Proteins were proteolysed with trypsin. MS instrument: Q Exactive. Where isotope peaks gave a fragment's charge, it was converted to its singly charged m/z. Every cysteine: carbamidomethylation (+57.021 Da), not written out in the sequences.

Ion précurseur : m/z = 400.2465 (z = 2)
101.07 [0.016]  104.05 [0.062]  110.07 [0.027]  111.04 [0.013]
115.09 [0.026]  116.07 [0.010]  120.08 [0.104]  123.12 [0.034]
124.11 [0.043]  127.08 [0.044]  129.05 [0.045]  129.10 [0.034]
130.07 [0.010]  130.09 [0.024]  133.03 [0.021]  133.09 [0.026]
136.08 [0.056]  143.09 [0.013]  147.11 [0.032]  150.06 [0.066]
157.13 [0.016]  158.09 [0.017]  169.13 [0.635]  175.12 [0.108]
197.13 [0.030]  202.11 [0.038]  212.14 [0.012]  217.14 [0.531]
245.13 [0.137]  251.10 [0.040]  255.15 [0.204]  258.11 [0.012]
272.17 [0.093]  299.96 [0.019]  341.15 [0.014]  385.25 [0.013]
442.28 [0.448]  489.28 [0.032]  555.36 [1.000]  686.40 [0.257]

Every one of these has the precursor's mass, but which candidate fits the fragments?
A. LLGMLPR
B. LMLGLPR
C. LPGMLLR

B (LMLGLPR). Matches (b and y ions) = 4 for A, 7 for B and 2 for C.

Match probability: 0.99
Marked peaks: y1 = 175.12 | y2 = 272.17 | y3 = 385.25 | y4 = 442.28 | y5 = 555.36 | y6 = 686.40 | b2 = 245.13 | y1-NH3 = 158.09 | y2-NH3 = 255.15 | a2 = 217.14 | immonium M = 104.05